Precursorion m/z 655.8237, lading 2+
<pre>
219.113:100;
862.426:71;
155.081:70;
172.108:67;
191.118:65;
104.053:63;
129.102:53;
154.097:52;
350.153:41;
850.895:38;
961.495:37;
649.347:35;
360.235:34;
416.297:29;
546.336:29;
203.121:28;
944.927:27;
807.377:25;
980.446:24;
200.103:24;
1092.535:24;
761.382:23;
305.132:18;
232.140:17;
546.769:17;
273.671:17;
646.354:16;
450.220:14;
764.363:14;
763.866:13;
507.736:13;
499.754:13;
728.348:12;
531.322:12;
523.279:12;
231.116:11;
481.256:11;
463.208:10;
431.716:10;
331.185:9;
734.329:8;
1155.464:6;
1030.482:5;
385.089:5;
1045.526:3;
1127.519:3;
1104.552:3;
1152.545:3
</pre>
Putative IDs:
1) AFMVTDDDIRK	99%
Mods: none
Formula: C56H91N15O19S
Calculated mass: 1309.6336 Da
Share of listed intensity explained: 49%
Bond coverage: 7 of 10
Protein match: Methyl-CpG-binding domain protein 3 (Mbd3, Q9Z2D8)
Position in protein: 217-227
Measured neutral mass: 1309.633 Da
Peak identities:
<pre>
219.113:100 = b2;
862.426:71 = y7;
155.081:70 = n/a;
172.108:67 = n/a;
191.118:65 = a2;
104.053:63 = Imm-M;
129.102:53 = y1-H2O;
154.097:52 = n/a;
350.153:41 = b3;
850.895:38 = n/a;
961.495:37 = y8;
649.347:35 = n/a;
360.235:34 = n/a;
416.297:29 = y3;
546.336:29 = n/a;
203.121:28 = int MV-CO;
944.927:27 = n/a;
807.377:25 = n/a;
980.446:24 = n/a;
200.103:24 = n/a;
1092.535:24 = y9;
761.382:23 = y6;
305.132:18 = n/a;
232.140:17 = n/a;
546.769:17 = y9^2;
273.671:17 = n/a;
646.354:16 = y5;
450.220:14 = n/a;
764.363:14 = n/a;
763.866:13 = n/a;
507.736:13 = n/a;
499.754:13 = n/a;
728.348:12 = n/a;
531.322:12 = y4;
523.279:12 = n/a;
231.116:11 = int MV;
481.256:11 = y8^2;
463.208:10 = n/a;
431.716:10 = y7^2;
331.185:9 = n/a;
734.329:8 = n/a;
1155.464:6 = n/a;
1030.482:5 = n/a;
385.089:5 = n/a;
1045.526:3 = n/a;
1127.519:3 = n/a;
1104.552:3 = n/a;
1152.545:3 = n/a
</pre>

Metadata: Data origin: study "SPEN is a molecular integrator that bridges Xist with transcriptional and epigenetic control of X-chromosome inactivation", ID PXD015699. The sample was prepared from Mus musculus. Sample details: material: nuclear extract; extract: GFP-trap immunoprecipitate. Proteolysis: trypsin. Acquisition details: instrument Q Exactive HF-X, fragmentation HCD.